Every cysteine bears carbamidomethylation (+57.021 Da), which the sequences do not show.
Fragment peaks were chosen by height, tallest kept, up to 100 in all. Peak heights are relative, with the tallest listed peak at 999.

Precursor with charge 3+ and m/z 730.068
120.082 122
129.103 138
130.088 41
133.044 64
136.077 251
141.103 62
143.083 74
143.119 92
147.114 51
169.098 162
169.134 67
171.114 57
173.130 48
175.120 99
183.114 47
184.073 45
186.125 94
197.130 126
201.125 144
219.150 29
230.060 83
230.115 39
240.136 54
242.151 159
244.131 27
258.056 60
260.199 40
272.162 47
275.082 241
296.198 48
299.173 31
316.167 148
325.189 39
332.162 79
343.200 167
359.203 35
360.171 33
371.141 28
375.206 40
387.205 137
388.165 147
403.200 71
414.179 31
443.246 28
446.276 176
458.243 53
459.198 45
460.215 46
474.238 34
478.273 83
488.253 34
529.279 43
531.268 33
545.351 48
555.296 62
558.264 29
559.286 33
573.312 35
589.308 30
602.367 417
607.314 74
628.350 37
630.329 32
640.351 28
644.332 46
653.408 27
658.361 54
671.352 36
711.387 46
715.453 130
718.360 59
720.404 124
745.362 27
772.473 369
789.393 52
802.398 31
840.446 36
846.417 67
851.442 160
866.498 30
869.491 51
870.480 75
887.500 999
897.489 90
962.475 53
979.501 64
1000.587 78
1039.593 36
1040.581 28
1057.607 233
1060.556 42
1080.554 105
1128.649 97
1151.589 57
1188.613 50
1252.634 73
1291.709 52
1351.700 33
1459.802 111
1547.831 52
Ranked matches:
1) AAVTPAFAPAYAGIN(deam)GLGVSLAR [near certain]
Molecular formula: C100H158N26O29
Assigned peaks: immonium F = 120.082; immonium Y = 136.077; int(PA-CO) = 141.103; b2 = 143.083; int(AV-CO) = 143.119; int(PA) = 169.098; int(AV) = 171.114; int(VT-CO) = 173.130; y1 = 175.120; int(VT-H2O) = 183.114; int(VT) = 201.125; int(APA) = 240.136; b3 = 242.151; int(GVS) = 244.131; int(AVT) = 272.162; int(PAF) = 316.167; b4-H2O = 325.189; int(PAY) = 332.162; b4 = 343.200; int(PAFA) = 387.205; int(APAY) = 403.200; y4 = 446.276; int(PAFAPA) = 555.296; int(PAYAGI) = 573.312; y6 = 602.367; b7-H2O = 640.351; b7 = 658.361; b8-H2O = 711.387; y7 = 715.453; y8 = 772.473; y9-H2O = 869.491; y9-NH3 = 870.480; y9 = 887.500; b10 = 897.489; y10 = 1000.587; y11-H2O = 1039.593; y11-NH3 = 1040.581; y11 = 1057.607; b11 = 1060.556; y12 = 1128.649; b13 = 1188.613; y13 = 1291.709; y15 = 1459.802

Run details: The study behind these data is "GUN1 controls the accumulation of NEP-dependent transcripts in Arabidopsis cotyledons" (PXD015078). Species of origin: Arabidopsis thaliana. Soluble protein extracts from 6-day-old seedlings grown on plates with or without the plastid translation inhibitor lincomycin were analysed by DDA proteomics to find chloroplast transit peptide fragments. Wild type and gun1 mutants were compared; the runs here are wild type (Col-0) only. Protease for the digest: trypsin. Measured on Q Exactive.